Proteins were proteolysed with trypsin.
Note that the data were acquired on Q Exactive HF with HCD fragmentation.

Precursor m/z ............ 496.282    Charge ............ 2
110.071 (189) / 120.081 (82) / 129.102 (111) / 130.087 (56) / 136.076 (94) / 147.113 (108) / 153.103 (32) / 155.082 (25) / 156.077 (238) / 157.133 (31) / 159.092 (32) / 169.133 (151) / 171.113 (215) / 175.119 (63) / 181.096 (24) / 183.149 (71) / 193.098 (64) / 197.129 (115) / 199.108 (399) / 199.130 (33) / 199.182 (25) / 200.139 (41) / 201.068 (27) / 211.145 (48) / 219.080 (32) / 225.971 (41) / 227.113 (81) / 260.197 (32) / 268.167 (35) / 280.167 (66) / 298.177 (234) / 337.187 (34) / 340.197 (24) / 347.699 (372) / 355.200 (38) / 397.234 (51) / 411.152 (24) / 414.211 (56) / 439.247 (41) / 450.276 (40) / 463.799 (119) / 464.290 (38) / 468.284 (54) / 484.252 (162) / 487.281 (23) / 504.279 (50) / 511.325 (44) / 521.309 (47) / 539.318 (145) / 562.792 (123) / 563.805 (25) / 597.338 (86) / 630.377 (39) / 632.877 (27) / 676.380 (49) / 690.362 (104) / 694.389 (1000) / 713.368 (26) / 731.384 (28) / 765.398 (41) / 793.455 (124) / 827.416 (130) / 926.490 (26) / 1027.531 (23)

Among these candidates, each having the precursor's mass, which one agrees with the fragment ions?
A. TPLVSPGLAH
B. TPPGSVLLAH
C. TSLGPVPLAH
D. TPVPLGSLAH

(D)
Counting the matched b and y ions gives 6 for A, 6 for B, 3 for C and 11 for D.

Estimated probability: 99%
Fragment ions:
110.071,imm H
156.077,y1
169.133,PV-CO internal
171.113,a2
181.096,b2-H2O
183.149,PL-CO internal
197.129,PV internal
199.108,b2
211.145,PL internal
227.113,y2
268.167,PLG internal
280.167,b3-H2O
298.177,b3
340.197,y3
347.699,y7++
355.200,PLGS internal
397.234,y8++
464.290,PVPLG internal
468.284,PLGSL internal
484.252,y5
487.281,prec-H2O++
539.318,PLGSLA internal
597.338,y6
676.380,y7-H2O
694.389,y7
793.455,y8